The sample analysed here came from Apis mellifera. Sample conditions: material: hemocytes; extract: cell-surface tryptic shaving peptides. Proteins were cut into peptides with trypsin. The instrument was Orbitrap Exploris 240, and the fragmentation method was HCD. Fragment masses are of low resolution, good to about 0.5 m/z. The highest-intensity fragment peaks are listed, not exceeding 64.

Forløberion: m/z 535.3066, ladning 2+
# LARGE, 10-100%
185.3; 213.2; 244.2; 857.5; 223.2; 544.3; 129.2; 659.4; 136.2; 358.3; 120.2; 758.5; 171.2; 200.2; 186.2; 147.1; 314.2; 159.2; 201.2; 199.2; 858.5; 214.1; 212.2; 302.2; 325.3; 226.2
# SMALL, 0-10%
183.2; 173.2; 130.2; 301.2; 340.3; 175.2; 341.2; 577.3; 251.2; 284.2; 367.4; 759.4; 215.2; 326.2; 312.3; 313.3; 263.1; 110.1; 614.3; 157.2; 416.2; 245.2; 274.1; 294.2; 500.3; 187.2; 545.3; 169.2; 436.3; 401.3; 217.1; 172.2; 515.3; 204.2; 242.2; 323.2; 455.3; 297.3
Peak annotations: y1 +K (147.1), y2 +P (244.2), y3 +N (358.3), y4 +W (544.3), y5 +D (659.4), y6 +V (758.5), y7 +V (857.5), b2 +VI (213.2), b3 +V (312.3), y1-H2O (129.2), y2-H2O (226.2), y3-H2O (340.3), a2 (185.3), immonium W (159.2), y4 13C (545.3), y6 13C (759.4), y7 13C (858.5)
Match: VIVVDWNPK (very strong, 99%)
Chemical formula: C51H80N12O13 | Theoretical neutral mass: 1068.5968 Da | Precursor mass error: +1.7 ppm | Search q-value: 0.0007 | Protein match: Mitochondrial import inner membrane translocase subunit TIM50 (408569, A0A7M7R525) | Residues: 282-290 | Precursor neutral mass: 1068.599 Da